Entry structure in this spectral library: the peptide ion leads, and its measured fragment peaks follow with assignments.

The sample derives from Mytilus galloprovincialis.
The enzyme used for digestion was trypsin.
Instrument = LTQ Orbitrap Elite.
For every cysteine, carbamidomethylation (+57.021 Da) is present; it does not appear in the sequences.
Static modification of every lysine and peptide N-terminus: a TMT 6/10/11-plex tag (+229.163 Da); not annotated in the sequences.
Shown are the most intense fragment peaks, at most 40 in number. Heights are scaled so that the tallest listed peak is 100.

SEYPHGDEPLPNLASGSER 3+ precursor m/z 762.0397
110.071 7 imm H
136.076 8 imm Y
175.119 7 y1
212.103 7 internal PN
227.103 6 internal EP
230.171 11 intact tag
235.119 4 internal PH
251.247 11
253.242 6
257.255 13
261.268 9
325.189 4 internal LPN
376.277 6
446.245 29 b2
535.245 10 y5
581.313 11 a3
606.284 10 y6
609.308 86 b3
647.427 6
706.360 7 b4
719.368 10 y7
833.413 12 y8
843.420 7 b5
913.436 8 y9-NH3
930.464 100 y9
1015.468 7 b7
1043.543 8 y10
1140.602 36 y11
1269.630 6
1295.631 4
1312.185 4
1368.678 4
1424.679 4
1441.680 14 y14
1512.787 4
1625.209 4
1647.120 4
1887.954 5
1910.732 6
1930.420 5
Confidence: high

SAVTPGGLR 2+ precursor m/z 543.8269
110.071 8
112.087 4 imm R-NH3
158.092 5 y1-NH3
175.119 34 y1
212.103 12 internal PGG
230.170 30 intact tag
248.181 4
253.241 58
257.255 62
259.261 4
259.274 79
271.176 5 y2-NH3
297.192 7
317.202 13 b1
325.188 5 internal PGGL
360.245 7 a2
385.219 5 y4-NH3
388.240 18 b2
459.313 10 a3
482.271 30 y5-NH3
487.308 35 b3
499.298 16 y5
556.319 4
560.361 4 a4
577.407 7
588.355 39 b4
600.347 10 y6
699.412 5 y7
742.426 4 b6
770.451 19 y8
799.449 24 b7
857.484 22
885.496 11
887.509 7
911.500 9
913.504 5
928.520 24
929.521 100
931.527 38
1086.645 20 precursor
Confidence: high